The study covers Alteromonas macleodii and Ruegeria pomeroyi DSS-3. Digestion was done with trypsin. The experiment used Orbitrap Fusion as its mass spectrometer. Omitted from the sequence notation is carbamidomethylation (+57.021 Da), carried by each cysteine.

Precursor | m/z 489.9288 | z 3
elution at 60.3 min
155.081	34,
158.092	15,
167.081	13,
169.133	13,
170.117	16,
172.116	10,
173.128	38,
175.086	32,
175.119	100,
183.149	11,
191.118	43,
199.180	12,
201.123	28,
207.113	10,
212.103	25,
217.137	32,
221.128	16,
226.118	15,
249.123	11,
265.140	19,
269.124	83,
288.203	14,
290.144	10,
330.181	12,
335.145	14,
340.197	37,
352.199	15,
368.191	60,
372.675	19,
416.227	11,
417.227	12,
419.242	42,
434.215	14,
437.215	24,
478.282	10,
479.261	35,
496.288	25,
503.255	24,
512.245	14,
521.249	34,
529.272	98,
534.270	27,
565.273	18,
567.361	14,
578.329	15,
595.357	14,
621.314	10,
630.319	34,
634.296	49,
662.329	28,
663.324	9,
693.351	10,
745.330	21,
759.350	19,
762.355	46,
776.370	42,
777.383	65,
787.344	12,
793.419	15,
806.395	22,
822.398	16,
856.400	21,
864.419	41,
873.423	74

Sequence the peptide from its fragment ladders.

Precursor at m/z 489.9288 and 3+, hence neutral mass 1466.765 Da.

The y series goes from the C-terminus, and its starting value is water plus a proton (19.018):
y1 175.119: +156.101 = R
y2 288.203: +113.084 = L/I
y3 419.242: +131.039 = M
y4 534.270: +115.028 = D
y5 662.329: +128.059 = Q
y6 776.370: +114.041 = N
y7 873.423: +97.053 = P
From the final y ion to the full peptide (MH+): 594.35 = a gap that this step does not resolve

Reading from the N-terminal end, the b series starts at a proton (1.007):
b 496.288: +495.281 = a gap that this step does not resolve
b 595.357: +99.069 = V

That gives <495.281>VPNQDMLR; these steps do not settle the rest. L is written for L/I.

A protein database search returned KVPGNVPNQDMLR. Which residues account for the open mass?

495.281 Da is KVPGN, whose residues add up to 495.281.
Calculated mass 1466.766 Da; observed 1466.765 Da.

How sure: very strong, 99%
Explained peaks: 158.092 -> y1-NH3, 175.119 -> y1, 269.124 -> internal PGN, 288.203 -> y2, 368.191 -> internal VPGN, 419.242 -> y3, 437.215 -> y7^2+, 478.282 -> b5-H2O, 479.261 -> b5-NH3, 496.288 -> b5, 534.270 -> y4, 567.361 -> a6, 578.329 -> b6-NH3, 595.357 -> b6, 662.329 -> y5, 759.350 -> y6-NH3, 776.370 -> y6, 856.400 -> y7-NH3, 873.423 -> y7